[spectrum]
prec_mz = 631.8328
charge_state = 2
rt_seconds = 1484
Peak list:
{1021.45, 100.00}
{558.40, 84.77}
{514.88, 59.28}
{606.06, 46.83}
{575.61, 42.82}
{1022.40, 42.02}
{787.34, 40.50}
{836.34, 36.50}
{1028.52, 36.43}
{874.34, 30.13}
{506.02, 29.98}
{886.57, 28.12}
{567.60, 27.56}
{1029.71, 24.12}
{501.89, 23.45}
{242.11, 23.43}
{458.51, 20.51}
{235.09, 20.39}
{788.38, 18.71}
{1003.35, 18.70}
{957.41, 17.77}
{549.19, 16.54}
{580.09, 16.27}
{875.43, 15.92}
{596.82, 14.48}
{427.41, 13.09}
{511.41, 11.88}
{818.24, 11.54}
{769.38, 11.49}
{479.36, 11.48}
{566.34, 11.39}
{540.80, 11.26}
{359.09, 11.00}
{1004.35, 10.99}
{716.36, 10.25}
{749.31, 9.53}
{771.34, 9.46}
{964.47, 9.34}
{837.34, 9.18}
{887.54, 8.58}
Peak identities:
* 235.09 = y2
* 749.31 = y7
* 836.34 = y8
* 964.47 = y9
* 1021.45 = y10
* 511.41 = y10++
* 575.61 = y11++
* 242.11 = b2
* 427.41 = b4
* 771.34 = b7
* 886.57 = b8
* 957.41 = b9
* 479.36 = b9++
* 1028.52 = b10
* 514.88 = b10++
* 558.40 = b11++
* 359.09 = y4-H2O
* 837.34 = y8 isotope
* 887.54 = b8 isotope
* 1022.40 = y10 isotope
* 1029.71 = b10 isotope
Possible identities: {"LKGKSKEDAASE": "99%"}
Bond coverage: 10 of 11
Protein match: Putative acyl-CoA-binding protein (SPBC1539.06, Q9Y7Z3)
Order not shown by the fragments: K6-E7

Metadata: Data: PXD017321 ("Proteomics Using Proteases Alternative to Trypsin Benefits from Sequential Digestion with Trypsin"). organism=Schizosaccharomyces pombe OY26. Conditions of this sample: strain: oy26; material: whole cell lysate; extract: in-gel digest with GluC. Digestion protease: Glu-C. Acquisition: CID on LTQ Orbitrap Elite. Fragment m/z values are accurate only to about 0.5.